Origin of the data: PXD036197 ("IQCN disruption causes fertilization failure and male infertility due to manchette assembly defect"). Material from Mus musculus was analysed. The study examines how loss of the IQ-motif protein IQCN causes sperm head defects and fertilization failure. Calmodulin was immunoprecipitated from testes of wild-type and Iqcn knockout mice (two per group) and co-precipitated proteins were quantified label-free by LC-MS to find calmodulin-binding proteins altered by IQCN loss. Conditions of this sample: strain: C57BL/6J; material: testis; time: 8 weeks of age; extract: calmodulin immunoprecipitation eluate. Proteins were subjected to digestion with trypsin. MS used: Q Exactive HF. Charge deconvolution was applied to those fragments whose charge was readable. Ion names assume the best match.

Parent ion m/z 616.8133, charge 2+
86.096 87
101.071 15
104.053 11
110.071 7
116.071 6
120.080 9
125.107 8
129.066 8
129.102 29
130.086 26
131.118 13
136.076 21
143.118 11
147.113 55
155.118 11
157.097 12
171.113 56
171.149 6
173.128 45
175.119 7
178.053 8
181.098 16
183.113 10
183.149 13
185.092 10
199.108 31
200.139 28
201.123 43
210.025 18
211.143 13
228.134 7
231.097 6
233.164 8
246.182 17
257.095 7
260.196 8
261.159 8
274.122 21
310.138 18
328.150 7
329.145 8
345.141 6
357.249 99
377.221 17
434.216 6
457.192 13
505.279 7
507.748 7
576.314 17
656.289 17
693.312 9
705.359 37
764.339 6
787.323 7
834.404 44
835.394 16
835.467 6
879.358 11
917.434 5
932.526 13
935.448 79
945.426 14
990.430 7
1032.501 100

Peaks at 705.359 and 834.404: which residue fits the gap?
It works out to 129.045, which fits glutamate (E) (residue mass 129.043).

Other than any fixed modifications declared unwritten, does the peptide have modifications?
No, nothing to report.

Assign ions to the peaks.
y9 1032.501
imm L/I 86.096
y8 935.448
internal PT-CO 171.113
y1 147.113
a2 173.128
y7 834.404
b2 201.123
y6 705.359
internal PT 199.108
y1-H2O 129.102
y1-NH3 130.086
internal PTE-H2O 310.138
internal PTEEAQ 656.289
y2 246.182
y5 576.314
y3 377.221
internal PT-H2O 181.098
imm Q 101.071
internal PTEE 457.192
internal SP-CO 157.097
imm M 104.053
b2-H2O 183.113
internal SP 185.092
internal EAQ 329.145
internal PTE 328.150
y4 505.279
y9-H2O++ 507.748
internal TE 231.097
y8-H2O 917.434

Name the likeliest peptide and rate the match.
LSPTEEAQMVK (very high, 99%)